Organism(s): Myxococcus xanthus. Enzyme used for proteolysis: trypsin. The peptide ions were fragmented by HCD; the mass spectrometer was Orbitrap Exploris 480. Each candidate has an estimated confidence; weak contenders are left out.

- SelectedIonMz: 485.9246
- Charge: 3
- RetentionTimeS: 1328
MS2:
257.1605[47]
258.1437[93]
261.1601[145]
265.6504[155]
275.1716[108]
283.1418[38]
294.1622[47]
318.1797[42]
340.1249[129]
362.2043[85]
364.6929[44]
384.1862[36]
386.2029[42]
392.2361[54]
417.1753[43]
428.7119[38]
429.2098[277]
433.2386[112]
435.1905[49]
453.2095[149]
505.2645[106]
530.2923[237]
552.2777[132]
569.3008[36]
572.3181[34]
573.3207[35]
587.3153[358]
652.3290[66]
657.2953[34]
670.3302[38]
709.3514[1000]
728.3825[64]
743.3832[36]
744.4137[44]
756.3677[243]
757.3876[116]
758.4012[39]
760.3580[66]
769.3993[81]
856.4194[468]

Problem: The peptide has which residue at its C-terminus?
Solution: K, that is, lysine.

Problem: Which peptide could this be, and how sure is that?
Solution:
- SHDIVFGIGPAGTGK (prob. 99%)

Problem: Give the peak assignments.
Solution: 587.3153 = y7+, 756.3677 = b7+, 530.2923 = y6+, 265.6504 = y6++, 453.2095 = b4+, 552.2777 = b5+, 340.1249 = b3+, 433.2386 = y5+, 362.2043 = y4+, 728.3825 = precursor++, 294.1622 = y7++, 283.1418 = int. GPAG, 569.3008 = y7-H2O+, 384.1862 = int. PAGTG
Further peaks fit a co-eluting peptide: IFGFTEQK, charge 2, m/z 485.25; its peaks: 261.1601 = b2+, 275.1716 = y2+, 318.1797 = b3+, 505.2645 = y4+, 652.3290 = y5+, 709.3514 = y6+, 856.4194 = y7+